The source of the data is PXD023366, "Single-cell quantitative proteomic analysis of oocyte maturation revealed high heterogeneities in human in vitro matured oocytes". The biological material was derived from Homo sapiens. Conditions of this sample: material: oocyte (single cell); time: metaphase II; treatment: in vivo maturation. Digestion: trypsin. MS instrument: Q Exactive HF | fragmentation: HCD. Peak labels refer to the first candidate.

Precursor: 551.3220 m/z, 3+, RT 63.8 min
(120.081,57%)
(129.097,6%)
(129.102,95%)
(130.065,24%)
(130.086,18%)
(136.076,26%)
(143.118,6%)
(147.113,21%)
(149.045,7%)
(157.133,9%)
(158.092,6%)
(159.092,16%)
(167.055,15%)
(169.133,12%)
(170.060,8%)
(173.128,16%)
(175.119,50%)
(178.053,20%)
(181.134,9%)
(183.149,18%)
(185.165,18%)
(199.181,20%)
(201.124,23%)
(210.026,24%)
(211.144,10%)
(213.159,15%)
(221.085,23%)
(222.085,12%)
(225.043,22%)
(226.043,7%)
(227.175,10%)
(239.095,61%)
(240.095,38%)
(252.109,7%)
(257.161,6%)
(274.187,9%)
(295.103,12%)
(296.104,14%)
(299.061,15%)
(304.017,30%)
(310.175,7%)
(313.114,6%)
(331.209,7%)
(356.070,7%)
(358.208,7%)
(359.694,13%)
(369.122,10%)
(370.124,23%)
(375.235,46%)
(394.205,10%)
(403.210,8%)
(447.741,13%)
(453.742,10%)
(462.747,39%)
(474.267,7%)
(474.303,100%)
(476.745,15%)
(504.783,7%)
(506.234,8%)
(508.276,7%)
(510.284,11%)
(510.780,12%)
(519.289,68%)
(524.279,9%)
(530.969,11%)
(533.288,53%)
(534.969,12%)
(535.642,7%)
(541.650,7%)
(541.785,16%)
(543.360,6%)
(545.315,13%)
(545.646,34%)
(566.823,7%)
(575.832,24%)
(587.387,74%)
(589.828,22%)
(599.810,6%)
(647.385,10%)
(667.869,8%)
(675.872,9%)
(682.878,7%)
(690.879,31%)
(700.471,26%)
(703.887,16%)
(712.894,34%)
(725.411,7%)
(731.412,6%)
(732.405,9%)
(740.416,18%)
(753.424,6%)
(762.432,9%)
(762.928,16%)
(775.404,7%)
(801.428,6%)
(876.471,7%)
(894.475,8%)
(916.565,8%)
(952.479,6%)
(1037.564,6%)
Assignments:
- y1 +R, 175.119
- y2 +V, 274.187
- y3 +T, 375.235
- y4 +V, 474.303
- y5 +I, 587.387
- y6 +L, 700.471
- y10++, 599.810
- y12++ +LL, 712.894
- y13++ +V, 762.432
- b6++, 359.694
- b7++ +S, 403.210
- b8 +F, 952.479
- b8++, 476.745
- b9++ +L, 533.288
- b10++ +I, 589.828
- y1-NH3, 158.092
- y2-NH3, 257.161
- y3-NH3, 358.208
- y8-H2O, 916.565
- y12-H2O++, 703.887
- y13-H2O++, 753.424
- b2-NH3, 211.144
- b7-H2O++, 394.205
- b9-H2O++, 524.279
- p-H2O+++, 545.315
- p-NH3+++, 545.646
- imm. F, 120.081
- y13++ iso1, 762.928
Match: KVLLPESFLIVTVR, carrying a calcium ion in place of two protons (+37.947 Da) at an undetermined site, 90%
Protein match: NACHT, LRR and PYD domains-containing protein 5 (NLRP5, P59047) | Location: 397-410 | Neutral mass: 1650.944 Da